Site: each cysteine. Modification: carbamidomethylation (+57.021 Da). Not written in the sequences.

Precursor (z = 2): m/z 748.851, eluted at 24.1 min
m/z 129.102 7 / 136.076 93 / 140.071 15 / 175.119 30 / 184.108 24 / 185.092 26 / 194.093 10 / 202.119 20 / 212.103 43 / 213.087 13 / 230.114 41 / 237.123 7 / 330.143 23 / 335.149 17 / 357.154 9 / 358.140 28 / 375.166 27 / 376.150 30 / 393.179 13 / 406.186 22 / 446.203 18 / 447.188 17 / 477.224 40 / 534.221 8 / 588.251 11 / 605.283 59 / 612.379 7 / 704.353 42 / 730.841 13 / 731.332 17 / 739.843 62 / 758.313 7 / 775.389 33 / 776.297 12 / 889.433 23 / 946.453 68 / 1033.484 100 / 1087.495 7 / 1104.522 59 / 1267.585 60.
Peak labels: 175.119 y1, 335.149 y2, 406.186 y3, 477.224 y4, 605.283 y5, 704.353 y6, 775.389 y7, 889.433 y8, 946.453 y9, 1033.484 y10, 1104.522 y11, 1267.585 y12, 230.114 b2, 393.179 b3, 588.251 y5-NH3, 1087.495 y11-NH3, 212.103 b2-H2O, 213.087 b2-NH3, 375.166 b3-H2O, 376.150 b3-NH3, 446.203 b4-H2O, 447.188 b4-NH3, 534.221 b5-NH3, 202.119 a2, 739.843 prec-H2O++, 330.143 int ASGN, 136.076 imm. Y
Leading candidate: QTYASGNAVQAACR
Conf.: 99%
Mods: only the fixed ones; Backbone bonds with an ion: 12 of 13; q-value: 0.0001; Measured neutral mass: 1495.687 Da

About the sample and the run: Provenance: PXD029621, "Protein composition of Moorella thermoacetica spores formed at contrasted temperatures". The sample was obtained from Moorella thermoacetica ATCC 39073. Recorded for this sample: strain: ATCC 39073; material: spores; treatment: sporulation at 55 °C; medium: meat liver agar; extract: total spore protein extract. The protease used was trypsin. Mass spectrometer Exactive Plus, fragmentation HCD.